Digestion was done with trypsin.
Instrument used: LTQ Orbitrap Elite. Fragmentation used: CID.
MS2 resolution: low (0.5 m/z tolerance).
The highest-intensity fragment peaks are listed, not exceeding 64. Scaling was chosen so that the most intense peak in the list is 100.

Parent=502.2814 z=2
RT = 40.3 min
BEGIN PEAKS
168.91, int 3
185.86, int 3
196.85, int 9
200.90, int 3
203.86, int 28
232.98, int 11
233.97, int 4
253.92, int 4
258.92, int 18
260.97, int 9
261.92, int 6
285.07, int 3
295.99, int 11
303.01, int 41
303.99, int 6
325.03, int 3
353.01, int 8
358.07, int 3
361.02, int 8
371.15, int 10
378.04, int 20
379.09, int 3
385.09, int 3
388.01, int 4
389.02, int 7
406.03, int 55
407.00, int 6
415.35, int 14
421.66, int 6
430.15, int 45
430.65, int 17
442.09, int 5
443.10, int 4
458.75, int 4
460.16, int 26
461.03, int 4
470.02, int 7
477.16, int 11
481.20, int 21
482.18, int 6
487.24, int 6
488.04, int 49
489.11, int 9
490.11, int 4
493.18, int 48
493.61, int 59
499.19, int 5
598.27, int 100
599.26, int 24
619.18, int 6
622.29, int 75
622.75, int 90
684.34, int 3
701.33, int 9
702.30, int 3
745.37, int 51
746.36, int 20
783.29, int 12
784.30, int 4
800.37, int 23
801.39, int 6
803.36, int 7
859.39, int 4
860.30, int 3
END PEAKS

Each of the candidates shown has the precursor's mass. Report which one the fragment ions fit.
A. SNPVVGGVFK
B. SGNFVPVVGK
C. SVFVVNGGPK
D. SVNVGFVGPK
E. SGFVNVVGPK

The answer is SGNFVPVVGK, option B.

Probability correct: 0.99
Annotation: y2 203.86; b3 258.92; y3-H2O 285.07; y3 303.01; a4 378.04; y4-NH3 385.09; b4-H2O 388.01; b4-NH3 389.02; b4 406.03; b4 13C 407.00; y8²⁺ 430.15; a5 477.16; b5-H2O 487.24; b5-NH3 488.04; b5-NH3 13C 489.11; precursor-H2O²⁺ 493.61; y5 499.19; y6 598.27; y6 13C 599.26; b7-NH3 684.34; b7 701.33; b7 13C 702.30; y7 745.37; y7 13C 746.36; b8-NH3 783.29; b8-NH3 13C 784.30; b8 800.37; b8 13C 801.39; y8 859.39; y8 13C 860.30